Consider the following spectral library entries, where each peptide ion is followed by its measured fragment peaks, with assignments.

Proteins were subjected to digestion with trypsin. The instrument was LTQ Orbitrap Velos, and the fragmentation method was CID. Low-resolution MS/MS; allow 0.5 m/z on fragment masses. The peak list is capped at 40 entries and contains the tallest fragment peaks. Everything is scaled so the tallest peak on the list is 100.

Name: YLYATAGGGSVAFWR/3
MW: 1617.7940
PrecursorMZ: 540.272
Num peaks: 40
249.2 3 a2
277.2 3 b2
283.2 4
361.3 3 y2
427.4 5
468.6 2
478.7 4
497.5 3
501.2 3
502.7 3
504.3 3 y10^2
507.0 15
508.3 15 y3
509.6 4
511.9 27 b11-H2O^2
513.2 4
514.2 4
520.6 9 b11^2
521.5 7
522.4 19
523.3 100
527.6 3
528.4 4
530.7 6
531.6 12
556.4 7 b12^2
579.4 26 y4
580.4 4 y4 iso1
581.4 3
631.4 4
661.0 3
663.0 19 y13-H2O^2
672.1 9 y13^2
678.5 3 y5
687.6 2
697.2 8
702.7 5
717.6 12
923.5 5
941.5 4 b10
Chance of being right: 99%

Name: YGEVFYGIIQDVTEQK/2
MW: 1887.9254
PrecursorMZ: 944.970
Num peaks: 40
350.1 7 b3
449.2 8 b4
505.3 22 y4
596.3 9 b5
604.3 10 y5
719.4 23 y6
720.5 9 y6 iso1
731.3 8 a6
741.3 8 b6-H2O
759.3 23 b6
760.4 10 b6 iso1
816.4 8 b7
830.4 11 y7-NH3
847.4 47 y7
848.5 15 y7 iso1
901.5 7 a8
911.5 7 b8-H2O
929.5 31 b8
930.5 15 b8 iso1
960.5 65 y8
961.5 26 y8 iso1
1042.6 22 b9
1043.5 13 b9 iso1
1073.6 13 y9
1074.6 10 y9 iso1
1130.6 100 y10
1131.6 59 y10 iso1
1132.6 13
1170.6 14 b10
1285.6 7 b11
1293.7 58 y11
1294.7 37 y11 iso1
1295.7 8
1384.7 16 b12
1385.7 13 b12 iso1
1440.7 42 y12
1441.8 30 y12 iso1
1442.8 10
1485.7 7 b13
1614.8 7 b14
Chance of being right: 99%

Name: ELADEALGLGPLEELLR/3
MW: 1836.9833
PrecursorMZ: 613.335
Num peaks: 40
288.2 18 y2
411.0 18
435.2 97 y7^2
435.8 20
456.6 15 b9^2
463.9 100 y8^2
476.2 20
485.3 36 b10^2
520.5 15 y9^2
530.3 22 y4
540.1 19
548.9 78 y10^2
567.3 13
577.3 22
594.3 10
595.3 79
596.3 12
601.5 18
603.7 11
605.5 21 y11^2
641.0 36 y12^2
659.4 34 y5
705.6 9 y13^2
724.4 19 b7-H2O
742.4 20 b7
763.1 18 y14^2
772.5 12 y6
775.8 18 b15^2
781.4 25 b8-H2O
798.5 18 y15^2
799.4 43 b8
832.5 14 b16^2
869.5 93 y7
870.6 24 y7 iso1
894.4 19 b9-H2O
912.5 39 b9
913.4 10 b9 iso1
926.5 56 y8
927.6 9 y8 iso1
969.5 33 b10
Chance of being right: 99%

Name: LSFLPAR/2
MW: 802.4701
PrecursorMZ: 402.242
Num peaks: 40
125.0 2
155.0 2
173.0 12 a2
175.0 1
187.2 1
201.0 28 b2
202.1 2
215.1 2
233.1 1
261.2 2
302.2 18 y5^2
330.1 15 b3-H2O
342.1 1
343.2 48 y3
344.2 3
345.6 3 y6^2
348.1 9 b3
349.2 1
366.2 2
367.2 4
384.2 5
385.2 8
386.9 2
393.3 71 precursor-H2O^2
433.2 9 a4
443.2 2
456.3 22 y4
457.3 2 y4 iso1
460.3 2
461.2 20 b4
462.2 1 b4 iso1
477.2 2
504.4 1
590.3 8
603.4 100 y5
604.4 12 y5 iso1
672.4 2
690.4 13 y6
691.4 3 y6 iso1
700.4 2
Chance of being right: 99%